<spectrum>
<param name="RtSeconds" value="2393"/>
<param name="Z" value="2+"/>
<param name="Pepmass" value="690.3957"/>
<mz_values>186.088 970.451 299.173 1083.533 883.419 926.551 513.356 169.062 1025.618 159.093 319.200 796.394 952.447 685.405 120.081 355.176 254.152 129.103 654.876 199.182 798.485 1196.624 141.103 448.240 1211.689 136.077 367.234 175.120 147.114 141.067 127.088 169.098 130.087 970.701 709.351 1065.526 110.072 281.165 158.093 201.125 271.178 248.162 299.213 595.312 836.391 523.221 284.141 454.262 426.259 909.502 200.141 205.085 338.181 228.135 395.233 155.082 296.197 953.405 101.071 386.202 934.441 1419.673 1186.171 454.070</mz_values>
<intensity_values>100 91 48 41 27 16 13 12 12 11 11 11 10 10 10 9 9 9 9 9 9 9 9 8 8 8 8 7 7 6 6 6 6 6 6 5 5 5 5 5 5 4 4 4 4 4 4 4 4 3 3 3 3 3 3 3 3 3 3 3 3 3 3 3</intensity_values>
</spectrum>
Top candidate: APWVQLGDKPIR
Match confidence: 0.99
Calculated monoisotopic mass: 1378.7721 Da
Precursor mass error: +3.4 ppm
Explained intensity: 20%
Cleavages seen: 8 of 11
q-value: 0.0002
Organism: Saccharomyces cerevisiae
Order taken from the database: G7-D8, K9-I11
Assignments:
immonium Q 101.07
a2 141.10
y1-NH3 158.09
immonium W 159.09
b2 169.10
y1 175.12
y2-NH3 271.18
b3 355.18
y4 513.36
y11++ 654.88
y6 685.41
y7 798.49
y8-NH3 909.50
y8 926.55
y9 1025.62
y10 1211.69
Likely interfering peptide: ANLLSSSNFEATK, 2+, precursor 691.35. Ions: y1 147.11, b2 186.09, y2 248.16, b3 299.17, y3 319.20, y4 448.24, y5 595.31, y6 709.35, y8 883.42, y9 970.45, y10 1083.53, y11 1196.62

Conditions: Species of origin: Saccharomyces cerevisiae. Sample conditions: material: mitochondria; genotype: wild type; method: Orbitrap Exploris 480, DDA positive mode. Protease for the digest: trypsin. How were the ions fragmented? By HCD.